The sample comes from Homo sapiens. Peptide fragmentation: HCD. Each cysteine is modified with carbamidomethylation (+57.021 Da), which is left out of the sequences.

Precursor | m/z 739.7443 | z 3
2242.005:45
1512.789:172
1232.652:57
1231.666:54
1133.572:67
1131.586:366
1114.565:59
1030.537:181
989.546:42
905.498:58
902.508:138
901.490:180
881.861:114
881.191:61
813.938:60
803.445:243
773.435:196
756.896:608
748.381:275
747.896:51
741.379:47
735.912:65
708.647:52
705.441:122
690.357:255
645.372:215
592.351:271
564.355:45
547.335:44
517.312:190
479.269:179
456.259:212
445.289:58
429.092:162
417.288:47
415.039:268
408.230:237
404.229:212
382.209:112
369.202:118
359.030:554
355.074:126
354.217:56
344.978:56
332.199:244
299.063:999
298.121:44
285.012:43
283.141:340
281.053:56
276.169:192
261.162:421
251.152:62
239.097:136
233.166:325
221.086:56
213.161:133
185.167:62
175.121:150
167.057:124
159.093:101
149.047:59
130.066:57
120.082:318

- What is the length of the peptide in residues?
  The peptide has 19 residues.

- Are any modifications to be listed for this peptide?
  No.

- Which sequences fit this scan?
  LFFIAIPGQVTEQQQLQTR
Confidence in the match: 98%

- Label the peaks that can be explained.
  756.896 -> y13^2 | 261.162 -> b2 | 1131.586 -> y9 | 283.141 -> int(PGQ) | 233.166 -> a2 | 120.082 -> imm. F | 748.381 -> y13-NH3^2 | 592.351 -> b5 | 332.199 -> int(FIA) | 408.230 -> b3 | 645.372 -> y5 | 404.229 -> y3 | 773.435 -> y6 | 276.169 -> y2 | 517.312 -> y4 | 1030.537 -> y8 | 901.490 -> y7 | 479.269 -> int(FFIA) | 1512.789 -> y13 | 175.121 -> y1 | 705.441 -> b6 | 382.209 -> int(PGQV) | 1114.565 -> y9-NH3 | 905.498 -> y16^2 | 747.896 -> y13-H2O^2 | 564.355 -> a5

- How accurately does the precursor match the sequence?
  +7.1 ppm, based on a calculated m/z of 739.7391.

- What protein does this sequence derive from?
  Sialidase-2 (NEU2, Q9Y3R4), residues 100 to 118.

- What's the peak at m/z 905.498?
  Identity of m/z 905.498: y16^2 - the last 16 residues (IAIPGQVTEQQQLQTR), charge 2+.